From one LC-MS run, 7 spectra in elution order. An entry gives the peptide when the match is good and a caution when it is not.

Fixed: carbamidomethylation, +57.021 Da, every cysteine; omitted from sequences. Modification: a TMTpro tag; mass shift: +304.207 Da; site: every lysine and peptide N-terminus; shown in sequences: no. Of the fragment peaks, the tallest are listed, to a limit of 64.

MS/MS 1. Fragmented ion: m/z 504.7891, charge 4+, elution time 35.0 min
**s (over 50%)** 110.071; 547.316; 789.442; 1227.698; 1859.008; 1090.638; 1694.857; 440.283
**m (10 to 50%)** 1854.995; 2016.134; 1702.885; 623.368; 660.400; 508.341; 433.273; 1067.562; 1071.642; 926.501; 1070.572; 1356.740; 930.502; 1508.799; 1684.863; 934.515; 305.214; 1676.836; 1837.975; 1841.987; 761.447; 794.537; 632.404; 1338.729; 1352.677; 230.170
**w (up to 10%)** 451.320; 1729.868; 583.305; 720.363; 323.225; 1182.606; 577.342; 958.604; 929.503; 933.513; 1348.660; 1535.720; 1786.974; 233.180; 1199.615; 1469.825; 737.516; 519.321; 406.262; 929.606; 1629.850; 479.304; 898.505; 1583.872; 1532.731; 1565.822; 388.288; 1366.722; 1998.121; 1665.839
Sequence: QGGLAERQGGLAGSVRR
Match confidence: outside chance, 30%
Interpreted peaks: 305.214 whole tag; 433.273 b1; 519.321 a3; 547.316 b3; 632.404 a4; 660.400 b4; 1338.729 y13-H2O; 1356.740 y13; 1469.825 y14; 1583.872 y16; 2016.134 precursor

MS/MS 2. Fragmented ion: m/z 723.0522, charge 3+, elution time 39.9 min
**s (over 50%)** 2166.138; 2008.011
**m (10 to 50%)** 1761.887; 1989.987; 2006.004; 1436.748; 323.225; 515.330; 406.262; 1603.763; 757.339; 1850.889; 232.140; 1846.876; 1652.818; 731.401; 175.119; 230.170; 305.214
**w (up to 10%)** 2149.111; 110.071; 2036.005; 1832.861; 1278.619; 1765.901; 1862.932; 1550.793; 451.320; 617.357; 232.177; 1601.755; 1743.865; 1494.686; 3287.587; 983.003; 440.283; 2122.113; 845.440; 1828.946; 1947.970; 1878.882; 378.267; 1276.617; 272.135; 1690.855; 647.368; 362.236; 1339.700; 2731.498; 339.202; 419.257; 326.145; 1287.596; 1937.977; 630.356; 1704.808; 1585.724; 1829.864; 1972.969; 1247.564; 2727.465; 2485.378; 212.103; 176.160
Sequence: TPNCPKQIMGCPR
Match confidence: outside chance, 35%
Interpreted peaks: 175.119 y1; 305.214 whole tag; 378.267 a1; 406.262 b1; 617.357 b3; 1550.793 y10; 1761.887 y12

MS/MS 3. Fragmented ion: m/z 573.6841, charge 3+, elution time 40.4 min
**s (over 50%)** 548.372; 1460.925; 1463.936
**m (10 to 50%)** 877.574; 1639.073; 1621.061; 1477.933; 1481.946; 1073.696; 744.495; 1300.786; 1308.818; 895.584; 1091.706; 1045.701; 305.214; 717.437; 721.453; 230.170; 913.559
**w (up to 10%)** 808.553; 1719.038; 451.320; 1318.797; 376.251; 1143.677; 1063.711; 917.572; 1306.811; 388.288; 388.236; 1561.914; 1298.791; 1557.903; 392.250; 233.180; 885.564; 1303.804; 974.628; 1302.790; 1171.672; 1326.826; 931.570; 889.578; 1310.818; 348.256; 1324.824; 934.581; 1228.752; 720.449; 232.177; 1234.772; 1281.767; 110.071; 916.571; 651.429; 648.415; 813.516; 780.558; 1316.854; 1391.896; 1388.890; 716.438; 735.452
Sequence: none found

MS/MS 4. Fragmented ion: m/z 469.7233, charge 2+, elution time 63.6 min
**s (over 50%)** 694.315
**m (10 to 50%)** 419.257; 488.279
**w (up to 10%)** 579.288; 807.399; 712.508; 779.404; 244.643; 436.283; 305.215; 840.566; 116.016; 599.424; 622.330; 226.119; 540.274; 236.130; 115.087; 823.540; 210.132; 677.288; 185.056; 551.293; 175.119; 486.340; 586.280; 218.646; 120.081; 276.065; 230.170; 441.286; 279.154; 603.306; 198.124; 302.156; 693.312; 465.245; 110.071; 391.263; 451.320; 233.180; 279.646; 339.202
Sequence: no confident match

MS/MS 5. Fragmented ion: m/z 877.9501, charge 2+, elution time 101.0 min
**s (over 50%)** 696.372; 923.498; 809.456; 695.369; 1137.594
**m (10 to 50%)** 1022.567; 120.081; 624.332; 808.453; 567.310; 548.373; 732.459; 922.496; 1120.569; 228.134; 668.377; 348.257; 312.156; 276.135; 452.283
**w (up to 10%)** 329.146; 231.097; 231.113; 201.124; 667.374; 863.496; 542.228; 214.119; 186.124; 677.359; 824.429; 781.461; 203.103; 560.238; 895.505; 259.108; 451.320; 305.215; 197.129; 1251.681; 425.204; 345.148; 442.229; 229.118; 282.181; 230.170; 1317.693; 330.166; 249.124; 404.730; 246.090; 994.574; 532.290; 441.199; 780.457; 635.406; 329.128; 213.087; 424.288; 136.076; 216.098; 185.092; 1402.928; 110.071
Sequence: unknown

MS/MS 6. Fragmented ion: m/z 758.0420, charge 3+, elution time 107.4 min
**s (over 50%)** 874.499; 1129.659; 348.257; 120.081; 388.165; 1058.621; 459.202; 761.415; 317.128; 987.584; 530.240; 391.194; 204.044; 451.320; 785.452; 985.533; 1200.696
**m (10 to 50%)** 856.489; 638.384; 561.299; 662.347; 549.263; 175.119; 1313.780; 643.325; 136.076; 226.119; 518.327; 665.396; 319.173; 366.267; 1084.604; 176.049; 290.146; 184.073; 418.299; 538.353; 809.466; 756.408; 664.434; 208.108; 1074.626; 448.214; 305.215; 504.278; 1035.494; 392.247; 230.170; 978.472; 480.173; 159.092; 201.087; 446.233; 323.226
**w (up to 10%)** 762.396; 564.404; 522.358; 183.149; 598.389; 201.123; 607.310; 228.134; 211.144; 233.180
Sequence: not identified

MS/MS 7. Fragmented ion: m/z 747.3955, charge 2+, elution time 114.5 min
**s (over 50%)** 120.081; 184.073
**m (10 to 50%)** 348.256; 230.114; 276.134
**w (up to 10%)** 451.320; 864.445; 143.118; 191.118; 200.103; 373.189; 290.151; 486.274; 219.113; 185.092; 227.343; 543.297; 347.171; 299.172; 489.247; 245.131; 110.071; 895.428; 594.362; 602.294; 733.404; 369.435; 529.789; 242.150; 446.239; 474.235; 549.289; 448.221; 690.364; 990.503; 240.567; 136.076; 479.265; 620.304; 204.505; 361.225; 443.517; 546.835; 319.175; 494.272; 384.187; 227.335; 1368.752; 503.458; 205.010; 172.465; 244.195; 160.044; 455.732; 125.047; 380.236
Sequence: none found

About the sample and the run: Sample organism: Rattus norvegicus. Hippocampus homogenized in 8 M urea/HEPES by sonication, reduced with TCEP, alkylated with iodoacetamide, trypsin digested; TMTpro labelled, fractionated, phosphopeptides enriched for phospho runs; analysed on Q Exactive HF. Sample details: material: hippocampus; time: aged (70 weeks old at start); tmt mix: ethanol gavage and water gavage rats; fraction: 7. enzyme=trypsin. Acquisition instrument: Q Exactive HF.